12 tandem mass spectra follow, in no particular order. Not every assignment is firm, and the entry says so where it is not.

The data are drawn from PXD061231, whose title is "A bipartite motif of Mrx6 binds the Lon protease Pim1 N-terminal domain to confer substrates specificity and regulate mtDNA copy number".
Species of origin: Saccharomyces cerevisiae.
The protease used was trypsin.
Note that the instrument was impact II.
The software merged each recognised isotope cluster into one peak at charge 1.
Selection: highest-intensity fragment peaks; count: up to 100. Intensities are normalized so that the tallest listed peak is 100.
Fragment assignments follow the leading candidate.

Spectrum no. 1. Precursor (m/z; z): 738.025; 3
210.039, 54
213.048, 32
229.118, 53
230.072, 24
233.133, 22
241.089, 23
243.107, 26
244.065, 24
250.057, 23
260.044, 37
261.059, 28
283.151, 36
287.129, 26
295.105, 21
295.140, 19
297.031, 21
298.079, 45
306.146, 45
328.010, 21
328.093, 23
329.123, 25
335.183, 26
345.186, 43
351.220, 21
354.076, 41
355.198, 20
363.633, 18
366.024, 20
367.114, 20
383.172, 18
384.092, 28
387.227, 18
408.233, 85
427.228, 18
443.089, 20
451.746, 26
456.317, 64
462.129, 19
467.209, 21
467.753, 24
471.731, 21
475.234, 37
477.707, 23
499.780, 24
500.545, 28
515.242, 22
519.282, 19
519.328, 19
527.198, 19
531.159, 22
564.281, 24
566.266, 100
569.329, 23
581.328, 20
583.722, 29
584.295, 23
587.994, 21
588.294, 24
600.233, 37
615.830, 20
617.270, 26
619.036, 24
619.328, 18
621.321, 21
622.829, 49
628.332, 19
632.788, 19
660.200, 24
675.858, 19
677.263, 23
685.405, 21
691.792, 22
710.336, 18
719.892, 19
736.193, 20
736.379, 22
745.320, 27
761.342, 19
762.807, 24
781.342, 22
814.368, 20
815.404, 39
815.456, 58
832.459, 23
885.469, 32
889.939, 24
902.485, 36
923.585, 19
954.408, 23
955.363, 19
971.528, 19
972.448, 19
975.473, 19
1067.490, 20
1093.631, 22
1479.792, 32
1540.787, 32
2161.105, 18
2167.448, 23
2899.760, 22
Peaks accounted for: y5 (619.328); y7 +PV (815.456); y7++ (408.233); y8 +S (902.485); y8++ (451.746); b5 (566.266); b8 +C[Carbamidomethyl]LD (954.408); b9 +L (1067.490); y10-H2O++ (564.281); y11-NH3++ (621.321)
Best match: SSFMLC[Carbamidomethyl]LDLDQSPVTLEEK 90%
Chemical formula: C95H154N22O34S2

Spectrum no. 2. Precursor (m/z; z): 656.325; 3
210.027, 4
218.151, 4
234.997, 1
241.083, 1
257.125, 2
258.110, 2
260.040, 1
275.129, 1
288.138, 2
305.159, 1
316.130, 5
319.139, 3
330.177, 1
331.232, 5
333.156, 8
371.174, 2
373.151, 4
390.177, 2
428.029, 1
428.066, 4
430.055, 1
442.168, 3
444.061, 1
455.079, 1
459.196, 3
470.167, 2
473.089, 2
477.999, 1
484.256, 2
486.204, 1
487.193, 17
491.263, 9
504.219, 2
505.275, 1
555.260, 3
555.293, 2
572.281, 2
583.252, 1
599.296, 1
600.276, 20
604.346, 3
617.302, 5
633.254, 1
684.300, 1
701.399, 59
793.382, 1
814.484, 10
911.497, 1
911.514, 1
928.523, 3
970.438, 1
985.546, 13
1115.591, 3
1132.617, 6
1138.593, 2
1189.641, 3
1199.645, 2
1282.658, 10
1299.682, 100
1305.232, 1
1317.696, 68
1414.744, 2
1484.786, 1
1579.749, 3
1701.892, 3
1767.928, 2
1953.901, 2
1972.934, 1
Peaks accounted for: b14 (1579.749); y2-H2O (257.125); y2-NH3 (258.110)
Best match: LVYDVC[Carbamidomethyl]SGMKPISELQQ 60%

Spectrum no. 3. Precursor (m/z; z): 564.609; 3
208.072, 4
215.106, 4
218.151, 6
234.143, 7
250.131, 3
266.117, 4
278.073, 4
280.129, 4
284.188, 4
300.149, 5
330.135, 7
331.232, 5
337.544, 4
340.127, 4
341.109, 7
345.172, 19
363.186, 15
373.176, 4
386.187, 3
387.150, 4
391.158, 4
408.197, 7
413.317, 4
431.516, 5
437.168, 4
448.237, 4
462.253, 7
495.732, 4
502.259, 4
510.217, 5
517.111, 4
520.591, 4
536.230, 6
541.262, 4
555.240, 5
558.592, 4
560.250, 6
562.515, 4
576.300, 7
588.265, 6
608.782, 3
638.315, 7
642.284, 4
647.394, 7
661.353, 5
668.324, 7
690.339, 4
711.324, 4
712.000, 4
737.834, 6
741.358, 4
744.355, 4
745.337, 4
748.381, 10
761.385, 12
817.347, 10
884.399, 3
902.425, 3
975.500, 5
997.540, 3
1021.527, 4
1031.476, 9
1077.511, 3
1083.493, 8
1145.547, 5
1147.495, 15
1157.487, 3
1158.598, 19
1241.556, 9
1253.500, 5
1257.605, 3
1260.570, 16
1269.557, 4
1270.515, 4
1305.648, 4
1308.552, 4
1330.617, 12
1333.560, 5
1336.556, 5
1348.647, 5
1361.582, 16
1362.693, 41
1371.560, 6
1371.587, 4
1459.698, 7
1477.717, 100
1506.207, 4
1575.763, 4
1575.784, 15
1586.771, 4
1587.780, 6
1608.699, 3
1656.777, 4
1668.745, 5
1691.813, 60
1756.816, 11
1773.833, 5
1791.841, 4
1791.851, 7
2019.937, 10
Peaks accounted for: y2 +AK (218.151); y3 +L (331.232); y9 (1021.527); y10 +H (1158.598); y11 +F (1305.648); y12 +G (1362.693); y13 +D (1477.717); b2 +DV (215.106); b3 +D (330.135); b4 +G (387.150); b8++ (495.732); b10++ +NA (588.265); b12 +GE (1361.582); b13++ +L (737.834); y13-H2O (1459.698); precursor (1691.813)
Best match: DVDGFHRYNAGELAK 99%
Chemical formula: C74H110N22O24

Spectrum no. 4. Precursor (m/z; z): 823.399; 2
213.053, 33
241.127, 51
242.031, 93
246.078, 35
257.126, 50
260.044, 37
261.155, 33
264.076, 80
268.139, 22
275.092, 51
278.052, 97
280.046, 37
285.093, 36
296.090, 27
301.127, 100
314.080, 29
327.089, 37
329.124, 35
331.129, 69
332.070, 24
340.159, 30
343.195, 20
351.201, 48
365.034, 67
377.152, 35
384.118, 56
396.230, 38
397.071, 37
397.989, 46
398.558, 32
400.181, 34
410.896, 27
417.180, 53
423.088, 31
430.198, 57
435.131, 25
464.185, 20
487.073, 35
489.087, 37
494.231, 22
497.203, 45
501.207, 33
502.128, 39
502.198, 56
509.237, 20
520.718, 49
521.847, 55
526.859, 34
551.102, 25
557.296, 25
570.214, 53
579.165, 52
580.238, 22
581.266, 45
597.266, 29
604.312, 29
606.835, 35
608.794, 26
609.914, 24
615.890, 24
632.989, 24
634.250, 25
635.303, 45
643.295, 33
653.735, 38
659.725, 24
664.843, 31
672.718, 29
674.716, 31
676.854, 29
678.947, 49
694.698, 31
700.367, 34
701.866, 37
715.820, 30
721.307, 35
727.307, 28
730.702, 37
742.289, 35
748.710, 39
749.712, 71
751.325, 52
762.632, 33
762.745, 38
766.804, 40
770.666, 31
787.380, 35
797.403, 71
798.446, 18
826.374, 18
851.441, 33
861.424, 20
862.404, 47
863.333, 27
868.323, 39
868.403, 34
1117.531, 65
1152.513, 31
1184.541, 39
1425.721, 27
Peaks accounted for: y2 +NK (261.155); y7 (861.424); y10 +NAA (1117.531); b6 (643.295); y3-NH3 (343.195); y6-CH4SO (700.367); y13-NH3++ (715.820); b4-H2O (396.230)
Best match: VVTNDNAAPEQM[Oxidation]VNK 90%
Chemical formula: C67H112N20O26S

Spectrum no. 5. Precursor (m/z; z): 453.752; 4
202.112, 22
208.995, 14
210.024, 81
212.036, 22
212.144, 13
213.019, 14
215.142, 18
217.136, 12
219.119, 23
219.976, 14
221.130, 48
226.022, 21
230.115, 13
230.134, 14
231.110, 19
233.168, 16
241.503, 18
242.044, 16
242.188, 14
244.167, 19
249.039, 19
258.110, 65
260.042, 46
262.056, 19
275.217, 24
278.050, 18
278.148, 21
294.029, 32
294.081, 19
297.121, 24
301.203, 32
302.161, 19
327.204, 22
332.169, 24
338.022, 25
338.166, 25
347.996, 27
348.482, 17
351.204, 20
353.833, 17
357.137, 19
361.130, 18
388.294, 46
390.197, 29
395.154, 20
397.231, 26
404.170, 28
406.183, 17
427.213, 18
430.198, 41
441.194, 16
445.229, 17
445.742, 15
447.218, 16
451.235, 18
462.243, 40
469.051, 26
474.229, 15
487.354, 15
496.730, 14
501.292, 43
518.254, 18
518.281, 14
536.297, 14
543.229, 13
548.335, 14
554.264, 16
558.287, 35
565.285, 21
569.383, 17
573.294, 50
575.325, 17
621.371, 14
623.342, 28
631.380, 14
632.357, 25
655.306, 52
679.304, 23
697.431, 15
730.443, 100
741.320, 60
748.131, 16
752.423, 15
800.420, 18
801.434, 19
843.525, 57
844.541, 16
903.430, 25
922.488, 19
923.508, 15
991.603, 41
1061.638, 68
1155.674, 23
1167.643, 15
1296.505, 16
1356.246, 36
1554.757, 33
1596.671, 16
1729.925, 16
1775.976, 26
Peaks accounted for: y5 (558.287); b4 (474.229); b5 +V (573.294); b7 +IN (800.420); b5-H2O++ (278.148)
Best match: RETSVINVIIEPGEQK 90%
Chemical formula: C78H134N22O27

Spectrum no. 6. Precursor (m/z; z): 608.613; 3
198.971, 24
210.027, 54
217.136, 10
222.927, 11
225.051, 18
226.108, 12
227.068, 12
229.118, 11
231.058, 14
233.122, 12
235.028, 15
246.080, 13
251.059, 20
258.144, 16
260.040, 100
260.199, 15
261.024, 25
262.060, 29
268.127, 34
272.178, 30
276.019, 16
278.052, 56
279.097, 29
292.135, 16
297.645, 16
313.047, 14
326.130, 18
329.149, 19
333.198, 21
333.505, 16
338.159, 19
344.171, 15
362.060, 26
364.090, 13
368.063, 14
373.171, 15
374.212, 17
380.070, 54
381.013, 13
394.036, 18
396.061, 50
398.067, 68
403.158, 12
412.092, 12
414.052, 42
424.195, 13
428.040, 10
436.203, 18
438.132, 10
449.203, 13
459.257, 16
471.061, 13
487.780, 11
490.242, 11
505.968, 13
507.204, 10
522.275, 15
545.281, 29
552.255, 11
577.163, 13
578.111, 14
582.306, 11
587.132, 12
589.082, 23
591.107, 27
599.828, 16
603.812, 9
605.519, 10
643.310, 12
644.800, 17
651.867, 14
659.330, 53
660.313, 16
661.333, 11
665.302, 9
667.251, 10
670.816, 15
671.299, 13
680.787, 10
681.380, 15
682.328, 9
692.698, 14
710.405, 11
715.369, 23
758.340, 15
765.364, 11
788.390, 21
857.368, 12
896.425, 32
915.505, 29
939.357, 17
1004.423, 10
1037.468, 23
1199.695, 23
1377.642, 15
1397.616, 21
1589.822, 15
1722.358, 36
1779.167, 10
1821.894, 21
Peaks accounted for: y4 (545.281); y5 +N (659.330); y11++ (644.800); b2 +YD (279.097); b4 +IG (449.203); y7-NH3++ (436.203)
Best match: YDIGSLGDDTQNSWPR 90%
Chemical formula: C78H114N22O29

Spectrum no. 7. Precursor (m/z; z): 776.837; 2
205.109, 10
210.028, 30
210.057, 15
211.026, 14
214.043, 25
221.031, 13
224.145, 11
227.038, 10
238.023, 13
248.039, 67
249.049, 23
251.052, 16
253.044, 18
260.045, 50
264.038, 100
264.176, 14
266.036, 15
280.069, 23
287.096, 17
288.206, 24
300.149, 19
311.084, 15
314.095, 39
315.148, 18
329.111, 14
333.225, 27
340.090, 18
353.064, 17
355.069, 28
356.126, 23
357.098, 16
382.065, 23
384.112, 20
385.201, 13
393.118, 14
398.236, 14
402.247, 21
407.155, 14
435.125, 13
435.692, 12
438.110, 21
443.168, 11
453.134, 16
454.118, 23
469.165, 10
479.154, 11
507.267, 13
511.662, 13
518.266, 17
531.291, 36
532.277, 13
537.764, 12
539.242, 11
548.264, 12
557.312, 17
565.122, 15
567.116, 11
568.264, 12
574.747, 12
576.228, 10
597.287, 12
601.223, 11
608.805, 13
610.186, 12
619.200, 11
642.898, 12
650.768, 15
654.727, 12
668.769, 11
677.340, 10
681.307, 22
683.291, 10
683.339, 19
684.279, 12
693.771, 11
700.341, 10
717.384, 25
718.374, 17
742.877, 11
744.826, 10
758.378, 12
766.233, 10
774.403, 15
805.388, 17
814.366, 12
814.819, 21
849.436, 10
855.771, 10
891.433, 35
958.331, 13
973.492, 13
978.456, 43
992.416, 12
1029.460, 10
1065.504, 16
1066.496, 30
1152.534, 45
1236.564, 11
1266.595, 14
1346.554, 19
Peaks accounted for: y2 +IR (288.206); y3 +N (402.247); y4 +E (531.291); y7 +SSW (891.433); y8 +S (978.456); y9 +S (1065.504); y10 +S (1152.534); y11 +N (1266.595); b3 +NGD (287.096); y5-NH3 (700.341); y10-NH3++ (568.264); b4-NH3 (384.112)
Best match: NGDNSSSSSWENIR 99%
Chemical formula: C61H93N21O27

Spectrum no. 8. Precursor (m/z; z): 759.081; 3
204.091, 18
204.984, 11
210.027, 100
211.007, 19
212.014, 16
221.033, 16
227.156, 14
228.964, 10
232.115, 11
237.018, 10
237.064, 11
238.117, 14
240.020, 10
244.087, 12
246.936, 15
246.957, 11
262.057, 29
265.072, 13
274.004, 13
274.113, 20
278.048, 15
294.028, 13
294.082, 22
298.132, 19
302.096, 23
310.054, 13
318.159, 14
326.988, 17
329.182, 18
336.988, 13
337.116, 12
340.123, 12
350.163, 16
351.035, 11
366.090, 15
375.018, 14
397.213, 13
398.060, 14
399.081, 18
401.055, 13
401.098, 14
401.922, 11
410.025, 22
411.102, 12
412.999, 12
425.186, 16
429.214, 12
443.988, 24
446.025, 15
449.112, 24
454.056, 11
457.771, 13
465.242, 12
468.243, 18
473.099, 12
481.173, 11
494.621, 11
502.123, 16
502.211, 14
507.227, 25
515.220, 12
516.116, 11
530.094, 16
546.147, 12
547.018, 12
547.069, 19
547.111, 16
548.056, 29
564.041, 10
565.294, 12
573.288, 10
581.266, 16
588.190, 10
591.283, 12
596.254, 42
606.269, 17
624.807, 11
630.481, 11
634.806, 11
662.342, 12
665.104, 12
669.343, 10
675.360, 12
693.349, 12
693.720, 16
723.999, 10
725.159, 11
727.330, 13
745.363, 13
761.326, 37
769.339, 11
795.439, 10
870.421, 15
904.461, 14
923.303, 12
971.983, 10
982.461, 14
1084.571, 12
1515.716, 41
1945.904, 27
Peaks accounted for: no ion series assigned
Best match: unknown

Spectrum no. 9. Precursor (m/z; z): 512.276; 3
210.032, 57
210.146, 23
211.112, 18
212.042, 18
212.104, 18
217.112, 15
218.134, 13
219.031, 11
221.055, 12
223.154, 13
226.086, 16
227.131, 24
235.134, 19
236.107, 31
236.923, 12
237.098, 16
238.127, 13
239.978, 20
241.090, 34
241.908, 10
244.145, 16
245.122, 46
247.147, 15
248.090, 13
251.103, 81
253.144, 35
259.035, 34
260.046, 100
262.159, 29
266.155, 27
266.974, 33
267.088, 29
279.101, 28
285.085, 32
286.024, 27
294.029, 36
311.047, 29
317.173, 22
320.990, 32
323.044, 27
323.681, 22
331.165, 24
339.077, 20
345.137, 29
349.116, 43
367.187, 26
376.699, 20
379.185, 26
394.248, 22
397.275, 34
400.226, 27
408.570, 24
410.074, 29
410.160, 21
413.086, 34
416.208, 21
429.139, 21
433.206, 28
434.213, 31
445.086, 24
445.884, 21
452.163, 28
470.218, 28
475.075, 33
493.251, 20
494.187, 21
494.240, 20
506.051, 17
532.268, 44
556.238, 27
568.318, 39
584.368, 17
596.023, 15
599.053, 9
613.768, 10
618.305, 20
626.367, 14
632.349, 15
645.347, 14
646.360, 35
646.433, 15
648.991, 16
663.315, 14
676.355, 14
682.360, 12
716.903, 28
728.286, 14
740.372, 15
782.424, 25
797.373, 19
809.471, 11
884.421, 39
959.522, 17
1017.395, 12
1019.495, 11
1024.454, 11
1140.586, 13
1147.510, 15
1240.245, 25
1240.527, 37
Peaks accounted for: y3 +ERE (433.206); y4 +V (532.268); y5 +L (645.347); y8 +VTN (959.522); b2 +DY (279.101); a2 (251.103)
Best match: DYLIAVTNLVERE 25%

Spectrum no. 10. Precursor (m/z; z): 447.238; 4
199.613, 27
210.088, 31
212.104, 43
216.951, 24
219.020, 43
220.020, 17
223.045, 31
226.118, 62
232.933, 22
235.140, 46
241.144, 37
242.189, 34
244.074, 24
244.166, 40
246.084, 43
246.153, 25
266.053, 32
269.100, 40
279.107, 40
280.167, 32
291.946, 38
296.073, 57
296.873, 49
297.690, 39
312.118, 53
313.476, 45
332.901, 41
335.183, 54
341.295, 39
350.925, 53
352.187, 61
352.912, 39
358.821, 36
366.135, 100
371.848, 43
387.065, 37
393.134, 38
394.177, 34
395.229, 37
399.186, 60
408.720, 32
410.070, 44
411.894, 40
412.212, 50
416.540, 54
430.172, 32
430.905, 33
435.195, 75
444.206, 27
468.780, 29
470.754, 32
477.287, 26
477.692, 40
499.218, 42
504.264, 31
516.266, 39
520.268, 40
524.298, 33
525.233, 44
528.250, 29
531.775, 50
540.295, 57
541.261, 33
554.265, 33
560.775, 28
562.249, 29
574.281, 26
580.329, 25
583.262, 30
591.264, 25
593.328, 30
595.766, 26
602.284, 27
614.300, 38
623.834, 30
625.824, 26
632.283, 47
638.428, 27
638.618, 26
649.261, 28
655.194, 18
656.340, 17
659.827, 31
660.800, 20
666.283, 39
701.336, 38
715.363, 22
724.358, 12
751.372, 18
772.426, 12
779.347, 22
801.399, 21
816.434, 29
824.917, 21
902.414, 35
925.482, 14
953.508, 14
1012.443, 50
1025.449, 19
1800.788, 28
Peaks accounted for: no ion series assigned
Best match: unassigned

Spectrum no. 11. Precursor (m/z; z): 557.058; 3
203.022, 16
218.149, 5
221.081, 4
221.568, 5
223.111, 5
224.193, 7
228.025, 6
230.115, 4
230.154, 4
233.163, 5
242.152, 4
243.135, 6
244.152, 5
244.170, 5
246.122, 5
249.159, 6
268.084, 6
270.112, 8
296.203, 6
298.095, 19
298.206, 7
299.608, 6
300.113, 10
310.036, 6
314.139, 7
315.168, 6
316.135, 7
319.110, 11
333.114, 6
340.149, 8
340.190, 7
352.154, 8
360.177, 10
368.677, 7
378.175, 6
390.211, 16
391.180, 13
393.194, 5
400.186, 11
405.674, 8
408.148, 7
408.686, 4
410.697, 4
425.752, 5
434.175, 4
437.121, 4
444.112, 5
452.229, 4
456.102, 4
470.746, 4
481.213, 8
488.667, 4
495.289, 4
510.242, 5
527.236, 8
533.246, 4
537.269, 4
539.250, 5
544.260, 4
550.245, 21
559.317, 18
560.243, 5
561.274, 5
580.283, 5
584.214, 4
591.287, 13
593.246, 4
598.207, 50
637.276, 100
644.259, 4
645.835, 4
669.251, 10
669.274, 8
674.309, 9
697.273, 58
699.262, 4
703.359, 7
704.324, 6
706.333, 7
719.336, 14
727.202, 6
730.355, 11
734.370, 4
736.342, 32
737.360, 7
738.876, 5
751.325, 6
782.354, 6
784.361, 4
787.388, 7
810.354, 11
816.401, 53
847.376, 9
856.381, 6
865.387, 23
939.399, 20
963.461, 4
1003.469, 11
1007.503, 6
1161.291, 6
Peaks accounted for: no ion series assigned
Best match: not identified

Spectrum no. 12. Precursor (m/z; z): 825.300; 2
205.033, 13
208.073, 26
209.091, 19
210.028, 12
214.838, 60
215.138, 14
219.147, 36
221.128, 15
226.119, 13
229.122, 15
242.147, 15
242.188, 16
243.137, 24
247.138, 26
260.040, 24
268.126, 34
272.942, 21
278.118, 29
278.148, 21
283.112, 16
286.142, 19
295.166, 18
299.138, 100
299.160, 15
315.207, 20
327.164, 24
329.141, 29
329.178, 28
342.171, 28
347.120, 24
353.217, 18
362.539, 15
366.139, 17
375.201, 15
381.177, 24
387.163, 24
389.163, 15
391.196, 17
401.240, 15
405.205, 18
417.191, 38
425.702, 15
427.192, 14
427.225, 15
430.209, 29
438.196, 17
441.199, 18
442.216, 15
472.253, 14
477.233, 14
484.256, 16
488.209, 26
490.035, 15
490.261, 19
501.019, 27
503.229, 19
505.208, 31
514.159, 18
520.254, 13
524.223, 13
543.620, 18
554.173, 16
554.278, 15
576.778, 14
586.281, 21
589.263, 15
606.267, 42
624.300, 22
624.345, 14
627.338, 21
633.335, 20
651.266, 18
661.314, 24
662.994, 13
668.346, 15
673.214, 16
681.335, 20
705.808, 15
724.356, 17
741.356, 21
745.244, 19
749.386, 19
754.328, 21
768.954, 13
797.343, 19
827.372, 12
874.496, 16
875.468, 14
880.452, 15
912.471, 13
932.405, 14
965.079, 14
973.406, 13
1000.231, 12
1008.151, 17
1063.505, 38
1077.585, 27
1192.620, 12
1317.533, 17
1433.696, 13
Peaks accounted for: no ion series assigned
Best match: no peptide assigned